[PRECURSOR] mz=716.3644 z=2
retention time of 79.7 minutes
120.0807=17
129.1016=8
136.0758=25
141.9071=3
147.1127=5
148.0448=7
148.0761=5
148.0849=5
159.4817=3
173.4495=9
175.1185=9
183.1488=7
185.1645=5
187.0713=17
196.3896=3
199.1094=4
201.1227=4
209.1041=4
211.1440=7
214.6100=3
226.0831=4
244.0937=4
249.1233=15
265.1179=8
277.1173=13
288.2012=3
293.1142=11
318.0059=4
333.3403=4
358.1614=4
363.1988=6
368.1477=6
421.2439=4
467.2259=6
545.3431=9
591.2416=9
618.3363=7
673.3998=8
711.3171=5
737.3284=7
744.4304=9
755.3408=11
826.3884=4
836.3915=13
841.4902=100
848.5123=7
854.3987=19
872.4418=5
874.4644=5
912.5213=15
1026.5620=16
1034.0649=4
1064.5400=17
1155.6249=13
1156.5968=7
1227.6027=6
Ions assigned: 175.1185 -> y1+; 288.2012 -> y2+; 545.3431 -> y5+; 673.3998 -> y6+; 744.4304 -> y7+; 841.4902 -> y8+; 421.2439 -> y8++; 912.5213 -> y9+; 1026.5620 -> y10+; 1155.6249 -> y11+; 277.1173 -> b2+; 591.2416 -> b5+; 249.1233 -> a2+; 201.1227 -> SI internal; 226.0831 -> EN-H2O internal; 244.0937 -> EN internal; 120.0807 -> imm. F
Proposed peptide: FEENAPAQSIGIR (99%)
Share of listed intensity explained: 47%; Species: Homo sapiens

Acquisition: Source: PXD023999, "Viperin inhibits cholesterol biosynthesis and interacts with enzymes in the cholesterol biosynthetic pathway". Organism of origin: Homo sapiens. Sample details: strain: HEK293T; material: cells; genotype: 3x-FLAG-viperin overexpression; treatment: anti-FLAG pull-down; extract: anti-FLAG immunoprecipitation. Cleavage enzyme: trypsin. Recorded with HCD fragmentation (instrument: Orbitrap Fusion).